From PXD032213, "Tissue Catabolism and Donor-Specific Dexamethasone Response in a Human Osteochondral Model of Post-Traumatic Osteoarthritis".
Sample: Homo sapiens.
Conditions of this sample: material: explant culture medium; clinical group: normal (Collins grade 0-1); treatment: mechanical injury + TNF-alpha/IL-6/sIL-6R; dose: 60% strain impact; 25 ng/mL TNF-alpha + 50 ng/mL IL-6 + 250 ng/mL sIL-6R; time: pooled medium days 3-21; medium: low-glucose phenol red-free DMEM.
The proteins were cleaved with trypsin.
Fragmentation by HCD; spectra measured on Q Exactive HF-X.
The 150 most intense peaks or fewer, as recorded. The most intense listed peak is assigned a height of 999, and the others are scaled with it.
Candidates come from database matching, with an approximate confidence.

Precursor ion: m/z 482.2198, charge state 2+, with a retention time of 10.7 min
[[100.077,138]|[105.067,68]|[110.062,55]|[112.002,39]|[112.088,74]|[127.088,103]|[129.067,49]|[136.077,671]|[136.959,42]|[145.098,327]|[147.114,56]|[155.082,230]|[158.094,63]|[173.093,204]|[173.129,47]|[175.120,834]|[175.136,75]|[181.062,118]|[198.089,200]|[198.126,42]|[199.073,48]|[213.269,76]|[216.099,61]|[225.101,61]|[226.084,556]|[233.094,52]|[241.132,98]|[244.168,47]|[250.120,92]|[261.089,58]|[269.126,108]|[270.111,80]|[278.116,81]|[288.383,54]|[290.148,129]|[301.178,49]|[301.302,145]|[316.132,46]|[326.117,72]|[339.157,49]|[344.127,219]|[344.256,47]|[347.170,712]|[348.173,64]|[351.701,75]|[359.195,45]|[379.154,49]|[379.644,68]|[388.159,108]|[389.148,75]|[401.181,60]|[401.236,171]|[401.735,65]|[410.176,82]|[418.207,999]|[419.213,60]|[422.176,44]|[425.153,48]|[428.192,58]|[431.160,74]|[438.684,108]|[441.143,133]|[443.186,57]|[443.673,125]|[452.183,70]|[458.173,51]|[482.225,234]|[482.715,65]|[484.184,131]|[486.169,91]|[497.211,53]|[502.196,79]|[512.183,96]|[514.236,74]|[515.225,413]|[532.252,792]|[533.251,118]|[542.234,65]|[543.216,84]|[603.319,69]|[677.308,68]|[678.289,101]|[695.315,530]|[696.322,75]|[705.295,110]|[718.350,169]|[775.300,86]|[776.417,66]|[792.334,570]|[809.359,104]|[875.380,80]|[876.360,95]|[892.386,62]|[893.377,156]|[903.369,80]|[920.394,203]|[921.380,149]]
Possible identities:
1. AT[Dehydrated]NYNAGDR, good, 85%
Modified residues: dehydration on T2; Theoretical neutral mass: 962.4206 Da; Share of listed intensity explained: 53%; Protein: Lysozyme C (LYZ, P61626); Position in protein: 60-68; Organism: Homo sapiens; Order not shown by the fragments: A1-T2
Peak assignments: 112.088 R-NH3 immonium, 127.088 a2, 129.067 int. AG, 136.077 Y immonium, 155.082 b2, 158.094 y1-NH3, 175.120 y1, 198.089 int. T[Dehydrated]N, 241.132 a3, 250.120 int. NY-CO, 269.126 b3, 278.116 int. NY, 290.148 y2, 339.157 y6-H2O 2+, 347.170 y3, 348.173 y3 isotope, 401.181 y4-NH3, 418.207 y4, 419.213 y4 isotope, 514.236 y5-H2O, 515.225 y5-NH3, 532.252 y5, 533.251 y5 isotope, 677.308 y6-H2O, 678.289 y6-NH3, 695.315 y6, 696.322 y6 isotope, 792.334 y7-NH3, 809.359 y7